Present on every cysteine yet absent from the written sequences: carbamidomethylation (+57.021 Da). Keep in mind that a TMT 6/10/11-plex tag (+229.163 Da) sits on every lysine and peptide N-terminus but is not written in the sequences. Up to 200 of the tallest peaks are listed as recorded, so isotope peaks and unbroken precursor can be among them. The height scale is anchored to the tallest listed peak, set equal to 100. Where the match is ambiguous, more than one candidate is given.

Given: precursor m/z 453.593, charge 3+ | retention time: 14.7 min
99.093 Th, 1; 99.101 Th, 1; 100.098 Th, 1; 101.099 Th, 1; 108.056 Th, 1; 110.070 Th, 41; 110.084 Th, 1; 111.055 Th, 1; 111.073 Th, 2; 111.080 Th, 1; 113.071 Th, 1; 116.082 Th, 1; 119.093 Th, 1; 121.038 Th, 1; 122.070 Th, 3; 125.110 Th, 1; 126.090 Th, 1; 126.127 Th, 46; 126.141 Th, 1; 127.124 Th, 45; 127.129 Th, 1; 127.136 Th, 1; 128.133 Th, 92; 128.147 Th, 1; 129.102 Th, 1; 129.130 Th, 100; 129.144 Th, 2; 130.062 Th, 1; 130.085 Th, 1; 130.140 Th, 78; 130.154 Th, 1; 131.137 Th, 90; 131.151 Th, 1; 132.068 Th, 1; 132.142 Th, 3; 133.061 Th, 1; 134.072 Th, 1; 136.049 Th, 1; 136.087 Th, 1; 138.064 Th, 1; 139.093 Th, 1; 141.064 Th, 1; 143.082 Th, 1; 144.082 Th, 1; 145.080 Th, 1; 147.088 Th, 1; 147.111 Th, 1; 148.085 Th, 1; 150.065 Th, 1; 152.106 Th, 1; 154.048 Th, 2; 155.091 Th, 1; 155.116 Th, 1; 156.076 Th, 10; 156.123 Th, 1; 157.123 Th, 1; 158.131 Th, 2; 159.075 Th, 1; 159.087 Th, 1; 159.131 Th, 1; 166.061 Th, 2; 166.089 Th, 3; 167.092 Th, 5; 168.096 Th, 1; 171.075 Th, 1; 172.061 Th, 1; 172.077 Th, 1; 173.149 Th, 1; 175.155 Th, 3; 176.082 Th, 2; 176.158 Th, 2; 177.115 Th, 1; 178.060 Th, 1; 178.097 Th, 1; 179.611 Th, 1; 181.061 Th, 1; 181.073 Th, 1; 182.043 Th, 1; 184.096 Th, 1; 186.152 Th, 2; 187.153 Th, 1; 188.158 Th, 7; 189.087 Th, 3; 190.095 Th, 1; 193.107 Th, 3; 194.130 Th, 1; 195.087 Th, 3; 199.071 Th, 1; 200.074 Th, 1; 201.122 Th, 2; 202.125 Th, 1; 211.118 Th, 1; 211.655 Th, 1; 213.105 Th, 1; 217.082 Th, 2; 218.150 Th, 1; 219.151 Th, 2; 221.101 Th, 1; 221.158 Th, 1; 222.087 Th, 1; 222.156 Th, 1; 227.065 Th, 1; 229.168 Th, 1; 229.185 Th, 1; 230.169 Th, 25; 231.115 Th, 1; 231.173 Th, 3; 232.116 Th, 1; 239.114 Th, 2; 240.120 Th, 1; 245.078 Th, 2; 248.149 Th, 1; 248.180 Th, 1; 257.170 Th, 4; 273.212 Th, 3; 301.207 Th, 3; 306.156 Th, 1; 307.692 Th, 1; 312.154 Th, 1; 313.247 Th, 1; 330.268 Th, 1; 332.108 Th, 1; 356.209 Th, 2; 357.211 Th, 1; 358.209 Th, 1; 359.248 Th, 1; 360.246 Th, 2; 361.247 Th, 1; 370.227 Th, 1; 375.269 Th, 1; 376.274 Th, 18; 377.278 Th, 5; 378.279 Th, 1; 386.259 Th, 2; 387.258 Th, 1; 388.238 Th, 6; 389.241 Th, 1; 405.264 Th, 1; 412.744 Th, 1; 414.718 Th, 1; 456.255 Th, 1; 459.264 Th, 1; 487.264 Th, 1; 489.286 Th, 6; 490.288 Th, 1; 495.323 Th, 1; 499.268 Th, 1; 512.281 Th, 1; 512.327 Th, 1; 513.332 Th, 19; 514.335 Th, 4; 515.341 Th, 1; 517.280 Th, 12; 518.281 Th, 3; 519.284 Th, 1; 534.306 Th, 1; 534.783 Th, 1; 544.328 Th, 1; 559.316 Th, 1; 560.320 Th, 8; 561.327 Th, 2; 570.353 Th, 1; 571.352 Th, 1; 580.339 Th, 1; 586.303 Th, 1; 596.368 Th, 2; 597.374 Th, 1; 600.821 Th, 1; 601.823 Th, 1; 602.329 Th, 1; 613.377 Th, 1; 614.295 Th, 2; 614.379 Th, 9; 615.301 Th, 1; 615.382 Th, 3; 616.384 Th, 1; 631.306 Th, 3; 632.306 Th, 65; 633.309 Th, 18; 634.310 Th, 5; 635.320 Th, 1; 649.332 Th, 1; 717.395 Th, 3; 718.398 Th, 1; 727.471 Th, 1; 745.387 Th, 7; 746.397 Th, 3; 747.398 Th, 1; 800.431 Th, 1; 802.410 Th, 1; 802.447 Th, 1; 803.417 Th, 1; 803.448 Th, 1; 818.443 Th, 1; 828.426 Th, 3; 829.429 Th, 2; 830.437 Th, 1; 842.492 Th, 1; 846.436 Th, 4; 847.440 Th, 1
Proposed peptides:
- ASEDITHK, very high
Mods: only the fixed ones
Explained intensity: 85%
Bonds covered: 7 of 7
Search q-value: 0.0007
Source protein: Peptidyl-prolyl cis-trans isomerase (HaLaN_26669, A0A6A0A6R7)
Position in protein: 28-35
Measured neutral mass: 1357.757 Da
Annotation: Imm-H (110.070), Imm-H+i (111.073), reporter (126.127), reporter (127.124), reporter (127.129), reporter (127.136), reporter (128.133), reporter (129.130), reporter (129.144), reporter (130.140), reporter (131.137), reporter (131.151), reporter+i (132.142), int SE-CO (189.087), int SE-H2O (199.071), int SE-H2O+i (200.074), int TH-CO (211.118), int SE (217.082), int TH-H2O (221.101), int ED-H2O (227.065), tag ion (230.169), tag ion+i (231.173), int TH (239.114), int ED (245.078), y2^2 (257.170), a1 (273.212), b1 (301.207), y3^2 (307.692), int SED (332.108), y1-NH3 (359.248), a2 (360.246), a2+i (361.247), b2-H2O (370.227), y1 (376.274), y1+i (377.278), y1+2i (378.279), b2 (388.238), b2+i (389.241), y5-H2O^2 (412.744), a3 (489.286), a3+i (490.288), y2-H2O (495.323), b3-H2O (499.268), y2 (513.332), y2+i (514.335), y2+2i (515.341), b3 (517.280), b3+i (518.281), b3+2i (519.284), y3-H2O (596.368), y3-H2O+i (597.374), b4-H2O (614.295), y3 (614.379), b4-H2O+i (615.301), y3+i (615.382), y3+2i (616.384), b4 (632.306), b4+i (633.309), b4+2i (634.310), a5 (717.395), a5+i (718.398), y4 (727.471), b5 (745.387), b5+i (746.397), b5+2i (747.398), a6 (818.443), b6-H2O (828.426), b6-H2O+i (829.429), b6-H2O+2i (830.437), y5 (842.492), b6 (846.436), b6+i (847.440)

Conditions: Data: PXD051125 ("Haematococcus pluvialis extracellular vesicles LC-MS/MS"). The sample: organism: Haematococcus pluvialis; material: extracellular vesicles from culture medium; treatment: high light (350 µmol/m2/s) and sodium acetate (45 mM) stress; extract: exosome protein extraction kit, tryptic peptides; method: TMT labelling, HPLC fractionation, LC-MS/MS. Protein digestion was performed with trypsin.